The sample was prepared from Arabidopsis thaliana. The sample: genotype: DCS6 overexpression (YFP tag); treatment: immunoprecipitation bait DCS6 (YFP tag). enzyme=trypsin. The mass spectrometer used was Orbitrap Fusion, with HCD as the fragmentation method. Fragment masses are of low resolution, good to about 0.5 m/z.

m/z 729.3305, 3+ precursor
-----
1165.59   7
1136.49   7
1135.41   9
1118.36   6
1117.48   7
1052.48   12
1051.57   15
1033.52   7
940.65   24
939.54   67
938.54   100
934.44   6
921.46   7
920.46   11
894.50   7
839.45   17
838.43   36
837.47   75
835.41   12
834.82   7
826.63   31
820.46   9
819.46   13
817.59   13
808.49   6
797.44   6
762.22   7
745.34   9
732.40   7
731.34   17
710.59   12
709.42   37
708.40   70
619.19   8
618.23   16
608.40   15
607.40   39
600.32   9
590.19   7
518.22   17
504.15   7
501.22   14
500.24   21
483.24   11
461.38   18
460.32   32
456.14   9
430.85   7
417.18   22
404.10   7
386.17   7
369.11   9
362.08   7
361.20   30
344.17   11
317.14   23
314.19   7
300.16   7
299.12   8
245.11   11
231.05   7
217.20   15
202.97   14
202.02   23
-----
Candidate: SNDSNPFGDSNLTETFVWR
ID confidence: 0.99
Calculated mass: 2184.9712 Da
Precursor mass error: -0.7 ppm
Matched intensity: 67%
Precursor neutral mass: 2184.970 Da
Fragment annotation: 202.02 b2; 299.12 b3-H2O; 317.14 b3; 344.17 y2-NH3; 361.20 y2; 362.08 y2 M+1; 386.17 b4-H2O; 404.10 b4; 460.32 y3; 500.24 b5-H2O; 518.22 b5; 607.40 y4; 608.40 y4 M+1; 708.40 y5; 709.42 y5 M+1; 745.34 b7-NH3; 762.22 b7; 819.46 y6-H2O or b8; 834.82 y14^2; 837.47 y6; 838.43 y6 M+1; 920.46 y7-H2O; 934.44 b9; 938.54 y7; 939.54 y7 M+1; 1033.52 y8-H2O; 1051.57 y8; 1052.48 y8 M+1; 1117.48 b11-H2O; 1118.36 b11-H2O M+1; 1135.41 b11; 1136.49 b11 M+1; 1165.59 y9